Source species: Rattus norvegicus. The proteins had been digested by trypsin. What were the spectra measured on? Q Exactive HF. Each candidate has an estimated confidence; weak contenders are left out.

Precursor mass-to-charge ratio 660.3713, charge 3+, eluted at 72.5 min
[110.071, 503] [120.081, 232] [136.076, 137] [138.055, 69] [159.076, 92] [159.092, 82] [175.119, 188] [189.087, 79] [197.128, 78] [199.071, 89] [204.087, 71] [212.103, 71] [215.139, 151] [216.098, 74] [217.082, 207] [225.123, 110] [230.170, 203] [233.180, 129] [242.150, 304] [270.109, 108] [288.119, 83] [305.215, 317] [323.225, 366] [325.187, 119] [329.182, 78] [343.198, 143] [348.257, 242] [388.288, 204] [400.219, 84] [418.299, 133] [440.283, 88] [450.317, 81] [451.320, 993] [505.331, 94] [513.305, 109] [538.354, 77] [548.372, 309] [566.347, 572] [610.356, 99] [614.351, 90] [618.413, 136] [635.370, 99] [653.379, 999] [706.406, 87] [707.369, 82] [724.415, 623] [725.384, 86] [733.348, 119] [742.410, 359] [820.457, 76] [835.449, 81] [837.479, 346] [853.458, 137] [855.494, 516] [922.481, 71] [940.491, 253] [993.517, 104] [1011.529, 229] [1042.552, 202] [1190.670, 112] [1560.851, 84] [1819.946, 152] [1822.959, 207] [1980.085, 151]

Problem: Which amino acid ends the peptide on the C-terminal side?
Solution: Residue: lysine (K).

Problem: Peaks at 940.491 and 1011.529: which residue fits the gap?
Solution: They sit 71.038 apart, and that matches alanine (A) (residue mass 71.037).

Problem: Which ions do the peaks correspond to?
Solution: 451.320 y1 +K(tmtpro), 566.347 y2 +D, 653.379 y3 +S, 724.415 y4 +A, 853.458 y5 +E, 940.491 y6 +S, 1011.529 y7 +A, 242.150 b2 +LQ, 343.198 b3 +T, 742.410 b7, 855.494 b8 +L, 635.370 y3-H2O, 706.406 y4-H2O, 835.449 y5-H2O, 922.481 y6-H2O, 993.517 y7-H2O, 225.123 b2-NH3, 325.187 b3-H2O, 610.356 b6-H2O, 725.384 b7-NH3, 837.479 b8-H2O, 159.076 int. AS, 189.087 int. SE-CO, 197.128 int. TL-H2O, 199.071 int. SE-H2O, 215.139 int. TL, 216.098 int. TN, 217.082 int. SE, 270.109 int. ASE-H2O, 288.119 int. ASE, 329.182 int. TNL, 400.219 int. LATN, 305.215 intact tag

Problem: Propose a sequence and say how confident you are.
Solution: LQTLATNLLASEASDK(tmtpro) (99%)

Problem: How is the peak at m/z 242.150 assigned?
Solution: m/z 242.150 is assigned as b2, that is, the first 2 residues (LQ), charge 1+.

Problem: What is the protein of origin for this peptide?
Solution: WD repeat-containing protein 7 (Wdr7, Q9ERH3), residues 648 to 663.

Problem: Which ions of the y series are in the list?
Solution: y1, y2, y3, y4, y5, y6 and y7.

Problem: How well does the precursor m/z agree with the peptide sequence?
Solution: The mass error is +0.7 ppm, as the calculated m/z is 660.3709.